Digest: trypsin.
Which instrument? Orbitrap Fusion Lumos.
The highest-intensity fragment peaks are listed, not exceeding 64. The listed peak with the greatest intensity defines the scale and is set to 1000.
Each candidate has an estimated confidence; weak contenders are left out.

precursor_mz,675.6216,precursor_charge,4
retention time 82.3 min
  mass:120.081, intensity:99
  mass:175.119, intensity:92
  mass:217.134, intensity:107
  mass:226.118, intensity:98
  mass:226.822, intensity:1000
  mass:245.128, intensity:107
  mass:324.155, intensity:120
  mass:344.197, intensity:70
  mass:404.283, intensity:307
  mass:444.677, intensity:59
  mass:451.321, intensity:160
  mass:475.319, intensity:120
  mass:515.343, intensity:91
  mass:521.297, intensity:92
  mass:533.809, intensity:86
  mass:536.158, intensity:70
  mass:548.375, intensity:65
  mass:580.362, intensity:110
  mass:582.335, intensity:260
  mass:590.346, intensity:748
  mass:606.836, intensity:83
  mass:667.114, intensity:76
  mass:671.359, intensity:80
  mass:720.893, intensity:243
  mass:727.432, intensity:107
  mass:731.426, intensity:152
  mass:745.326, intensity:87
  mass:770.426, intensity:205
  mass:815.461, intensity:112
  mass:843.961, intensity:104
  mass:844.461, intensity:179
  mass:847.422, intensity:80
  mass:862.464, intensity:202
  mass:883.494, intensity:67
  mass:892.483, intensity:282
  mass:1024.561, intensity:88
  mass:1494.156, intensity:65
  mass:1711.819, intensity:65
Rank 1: [TMTpro]-GLDPQTPFVVEATPLEADALRR
Match probability: 0.99
Other contenders: none found
Mods: a TMTpro tag on the N-terminus
Formula: C114[13C]7H196N30[15N]2O37
Monoisotopic mass: 2698.4615 Da
Mass error: -1.5 ppm
Bond coverage: 11 of 21
Precursor neutral mass: 2698.457 Da
Order not fixed by the main ion series: G1-L2, P4-Q5, A12-D18, A19-R21
Peak annotations:
120.081	immonium F
175.119	y1
344.197	PFV internal
475.319	b2
515.343	y4
590.346	b3
606.836	y11^2+
671.359	y12^2+
720.893	y13^2+
770.426	y14^2+
815.461	b5
843.961	y15^2+
844.461	y15^2+ iso1
892.483	y16^2+